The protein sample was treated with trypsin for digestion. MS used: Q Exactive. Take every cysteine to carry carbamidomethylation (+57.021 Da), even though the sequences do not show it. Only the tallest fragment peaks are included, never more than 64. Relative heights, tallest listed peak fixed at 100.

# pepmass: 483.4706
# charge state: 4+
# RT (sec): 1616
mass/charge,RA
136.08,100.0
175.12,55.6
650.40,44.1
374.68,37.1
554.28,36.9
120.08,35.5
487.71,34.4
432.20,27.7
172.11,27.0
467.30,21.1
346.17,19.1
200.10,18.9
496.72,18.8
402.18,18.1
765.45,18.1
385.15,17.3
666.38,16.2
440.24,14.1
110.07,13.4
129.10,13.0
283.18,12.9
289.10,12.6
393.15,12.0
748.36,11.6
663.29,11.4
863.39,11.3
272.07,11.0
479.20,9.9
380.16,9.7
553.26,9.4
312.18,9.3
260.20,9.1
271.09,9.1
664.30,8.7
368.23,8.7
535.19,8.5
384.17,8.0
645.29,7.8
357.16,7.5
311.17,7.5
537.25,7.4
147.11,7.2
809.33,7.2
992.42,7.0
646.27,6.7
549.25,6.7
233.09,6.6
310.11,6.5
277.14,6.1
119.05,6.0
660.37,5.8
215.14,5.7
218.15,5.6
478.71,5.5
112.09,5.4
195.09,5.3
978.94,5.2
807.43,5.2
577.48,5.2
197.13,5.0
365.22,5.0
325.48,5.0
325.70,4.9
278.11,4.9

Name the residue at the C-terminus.
R (arginine).

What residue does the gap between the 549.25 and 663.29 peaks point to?
The observed gap, 114.04, agrees with the residue mass of asparagine (N), 114.04.

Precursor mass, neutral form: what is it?
Evaluating 4 × (m/z − 1.00728) gives 1929.853 Da.

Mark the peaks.
110.07 → imm H
112.09 → imm R-NH3
120.08 → imm F
136.08 → imm Y
175.12 → y1
195.09 → internal GH
271.09 → b2-H2O
272.07 → b2-NH3
278.11 → internal NY
289.10 → b2
310.11 → internal N[+0.9840]GH
312.18 → y2
346.17 → y5++
374.68 → y6++
384.17 → b3-H2O
385.15 → b3-NH3
402.18 → b3
432.20 → y7++
440.24 → y3
487.71 → y8-H2O++
496.72 → y8++
537.25 → y4-NH3
549.25 → b4
553.26 → y9++
554.28 → y4
645.29 → b5-H2O
663.29 → b5
748.36 → y6
809.33 → b6-NH3
863.39 → y7
992.42 → y8

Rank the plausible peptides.
QCIFNYLEN[+0.9840]GHNQHR
Chance of being right: 0.99
Lower-ranked matches: n/a

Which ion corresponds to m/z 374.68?
The ion observed at m/z 374.68 is y6++. It represents the last 6 residues (GHNQHR), charge 2+.